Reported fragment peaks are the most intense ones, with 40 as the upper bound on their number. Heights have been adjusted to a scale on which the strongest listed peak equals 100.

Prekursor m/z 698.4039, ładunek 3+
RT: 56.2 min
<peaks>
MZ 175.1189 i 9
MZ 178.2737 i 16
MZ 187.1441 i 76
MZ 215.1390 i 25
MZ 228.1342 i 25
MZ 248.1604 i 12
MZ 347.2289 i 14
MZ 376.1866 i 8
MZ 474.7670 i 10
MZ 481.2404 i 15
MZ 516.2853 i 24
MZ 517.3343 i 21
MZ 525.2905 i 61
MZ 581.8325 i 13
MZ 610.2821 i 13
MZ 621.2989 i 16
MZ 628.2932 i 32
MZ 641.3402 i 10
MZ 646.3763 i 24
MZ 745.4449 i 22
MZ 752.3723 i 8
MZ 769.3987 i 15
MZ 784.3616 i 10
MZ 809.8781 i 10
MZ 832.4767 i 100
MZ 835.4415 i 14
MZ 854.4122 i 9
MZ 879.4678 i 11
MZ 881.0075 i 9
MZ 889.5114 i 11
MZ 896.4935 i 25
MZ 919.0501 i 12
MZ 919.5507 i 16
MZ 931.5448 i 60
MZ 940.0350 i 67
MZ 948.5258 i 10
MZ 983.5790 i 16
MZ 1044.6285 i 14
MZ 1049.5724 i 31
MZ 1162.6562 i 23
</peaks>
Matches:
1. TLTAQHLNK[+42.0106]LVSVEGIVTK | 90%
PTMs: acetylation on K9
Cleavages seen: 11 of 18
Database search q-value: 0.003
Species: Saccharomyces cerevisiae
Precursor neutral mass: 2092.190 Da
Stretches of unproven order: T1-L2, A4-N8, G15-I16, T18-K19
Annotation: 187.1441 is a2 | 215.1390 is b2 | 228.1342 is internal LN | 248.1604 is y2 | 347.2289 is y3 | 516.2853 is b9-H2O(2+) | 517.3343 is y5 | 525.2905 is b9(2+) | 581.8325 is b10(2+) | 646.3763 is y6 | 745.4449 is y7 | 832.4767 is y8 | 879.4678 is b8 | 889.5114 is y16(2+) | 931.5448 is y9 | 940.0350 is y17(2+) | 1044.6285 is y10 | 1049.5724 is b9 | 1162.6562 is b10

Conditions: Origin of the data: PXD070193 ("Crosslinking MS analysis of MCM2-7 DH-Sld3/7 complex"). Biological source: Saccharomyces cerevisiae. Digested with trypsin. What were the spectra measured on? Orbitrap Fusion Lumos.